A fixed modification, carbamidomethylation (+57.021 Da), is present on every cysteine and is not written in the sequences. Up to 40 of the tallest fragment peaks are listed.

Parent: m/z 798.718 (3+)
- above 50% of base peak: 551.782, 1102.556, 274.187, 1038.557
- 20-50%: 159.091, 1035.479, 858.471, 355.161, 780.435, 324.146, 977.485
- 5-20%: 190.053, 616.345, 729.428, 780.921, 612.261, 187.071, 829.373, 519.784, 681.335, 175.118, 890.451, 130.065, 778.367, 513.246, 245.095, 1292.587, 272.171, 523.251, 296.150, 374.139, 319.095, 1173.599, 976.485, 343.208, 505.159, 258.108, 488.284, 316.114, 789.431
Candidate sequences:
* GEAPGAEPAPSAWAPM[+15.9949]ELQVDVR: high, 99%
PTMs: oxidation on M16
Matched intensity: 71%
Precursor neutral mass: 2393.132 Da
Fragment assignments: 551.782 y9++, 1102.556 y9, 274.187 y2, 1038.557 y9-CH4SO, 159.091 imm. W, 1035.479 b12, 858.471 y7, 355.161 b4, 616.345 y5, 729.428 y6, 612.261 b7, 187.071 b2, 519.784 y9-CH4SO++, 175.118 y1, 513.246 internal-PSAWA, 245.095 internal-PM[+15.9949], 1292.587 b14, 523.251 internal-PGAEPA, 374.139 internal-PM[+15.9949]E, 1173.599 y10, 258.108 b3, 488.284 y4

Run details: The sample comes from Homo sapiens. Ion dissociation was performed by HCD.